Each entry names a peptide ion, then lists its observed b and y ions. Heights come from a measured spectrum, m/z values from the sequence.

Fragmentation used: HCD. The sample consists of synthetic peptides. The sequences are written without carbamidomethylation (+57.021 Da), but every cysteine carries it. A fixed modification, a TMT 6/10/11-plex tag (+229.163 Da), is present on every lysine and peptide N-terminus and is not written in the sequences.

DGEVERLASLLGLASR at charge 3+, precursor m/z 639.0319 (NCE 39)
175.119(1000) [y(1)],
262.151(109) [y(2)],
333.188(146) [y(3)],
345.197(418) [b(1)],
402.219(73) [b(2)],
446.272(109) [y(4)],
458.240(673) [b(6)(2+)],
503.294(709) [y(5)],
514.782(55) [b(7)(2+)],
531.261(709) [b(3)],
550.301(109) [b(8)(2+)],
578.862(473) [y(11)(2+)],
593.817(218) [b(9)(2+)],
616.378(509) [y(6)],
630.330(636) [b(4)],
643.383(36) [y(12)(2+)],
650.359(418) [b(10)(2+)],
692.917(345) [y(13)(2+)],
706.901(164) [b(11)(2+)],
729.462(182) [y(7)],
735.412(800) [b(12)(2+)],
757.438(18) [y(14)(2+)],
759.372(273) [b(5)],
785.949(400) [y(15)(2+)],
791.954(291) [b(13)(2+)],
816.494(345) [y(8)],
827.472(200) [b(14)(2+)],
870.988(182) [b(15)(2+)],
887.531(291) [y(9)],
1000.615(200) [y(10)]

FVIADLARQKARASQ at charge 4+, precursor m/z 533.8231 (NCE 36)
147.076(30) [y(1)],
234.108(20) [y(2)],
377.239(50) [b(1)],
415.584(10) [y(9)(3+)],
445.274(20) [y(6)(2+)],
453.279(1000) [y(10)(3+)],
476.307(160) [b(2)],
491.621(10) [y(11)(3+)],
509.304(40) [y(7)(2+)],
552.995(10) [y(13)(3+)],
558.342(20) [b(8)(2+)],
586.018(20) [y(14)(3+)],
589.391(70) [b(3)],
679.415(10) [y(10)(2+)],
772.447(20) [y(12)(2+)],
775.455(170) [b(5)],
828.989(20) [y(13)(2+)],
878.523(20) [y(14)(2+)]

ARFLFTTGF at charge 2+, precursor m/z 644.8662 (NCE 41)
166.086(1000) [y(1)],
223.108(611) [y(2)],
301.207(111) [b(1)],
324.155(111) [y(3)],
359.234(222) [b(4)(2+)],
432.768(204) [b(5)(2+)],
457.308(185) [b(2)],
483.292(204) [b(6)(2+)],
562.327(167) [b(8)(2+)],
604.377(93) [b(3)],
717.461(278) [b(4)],
864.529(278) [b(5)],
965.577(93) [b(6)],
988.525(93) [y(8)]

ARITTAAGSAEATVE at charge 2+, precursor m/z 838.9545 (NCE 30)
148.060(50) [y(1)],
247.129(140) [y(2)],
348.177(40) [y(3)],
419.214(20) [y(4)],
457.308(10) [b(2)],
457.785(20) [b(7)(2+)],
486.295(10) [b(8)(2+)],
529.811(60) [b(9)(2+)],
565.330(120) [b(10)(2+)],
629.851(710) [b(11)(2+)],
665.370(790) [b(12)(2+)],
671.440(10) [b(4)],
715.894(1000) [b(13)(2+)],
765.428(260) [b(14)(2+)],
772.488(10) [b(5)],
843.525(30) [b(6)],
914.562(30) [b(7)],
971.584(20) [b(8)],
1058.616(20) [b(9)],
1129.653(40) [b(10)],
1258.695(60) [b(11)],
1329.732(50) [b(12)],
1430.780(20) [b(13)]